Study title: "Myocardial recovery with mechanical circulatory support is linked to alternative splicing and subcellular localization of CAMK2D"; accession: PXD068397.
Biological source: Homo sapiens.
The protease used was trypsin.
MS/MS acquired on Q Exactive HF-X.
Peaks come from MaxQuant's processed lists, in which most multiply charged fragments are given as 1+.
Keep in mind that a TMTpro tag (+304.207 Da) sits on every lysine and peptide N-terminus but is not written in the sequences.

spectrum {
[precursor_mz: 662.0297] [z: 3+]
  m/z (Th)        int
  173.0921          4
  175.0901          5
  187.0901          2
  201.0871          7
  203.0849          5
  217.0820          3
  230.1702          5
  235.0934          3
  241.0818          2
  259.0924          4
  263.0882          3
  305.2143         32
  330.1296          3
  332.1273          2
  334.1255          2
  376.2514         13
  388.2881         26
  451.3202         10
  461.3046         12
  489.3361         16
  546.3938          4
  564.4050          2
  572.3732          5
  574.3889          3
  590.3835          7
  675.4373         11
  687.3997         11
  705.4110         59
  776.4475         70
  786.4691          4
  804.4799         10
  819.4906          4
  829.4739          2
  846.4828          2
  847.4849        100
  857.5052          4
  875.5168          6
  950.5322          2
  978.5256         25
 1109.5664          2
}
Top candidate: AITDAAMMAEE[Dehydrated]LK
How sure: 0.70
Could also be: AITDAAMMAE[Dehydrated]ELK, probability 0.20
Fragment ions for the first candidate: 451.3202 [y1 +K], 564.4050 [y2 +L], 675.4373 [y3 +E[Dehydrated]], 804.4799 [y4 +E], 875.5168 [y5 +A], 376.2514 [b1 +A], 489.3361 [b2 +I], 590.3835 [b3 +T], 705.4110 [b4 +D], 776.4475 [b5 +A], 847.4849 [b6 +A], 978.5256 [b7 +M], 1109.5664 [b8 +M], 546.3938 [y2-H2O], 786.4691 [y4-H2O], 857.5052 [y5-H2O], 572.3732 [b3-H2O], 687.3997 [b4-H2O], 829.4739 [b6-H2O], 819.4906 [a6], 950.5322 [a7], 173.0921 [int(AE-CO)], 175.0901 [int(AM-CO)], 201.0871 [int(AE)], 203.0849 [int(AM)], 217.0820 [int(TD)], 235.0934 [int(MM-CO)], 241.0818 [int(EE[Dehydrated])], 263.0882 [int(MM)], 332.1273 [int(MAE)], 334.1255 [int(AMM)], 305.2143 [intact tag]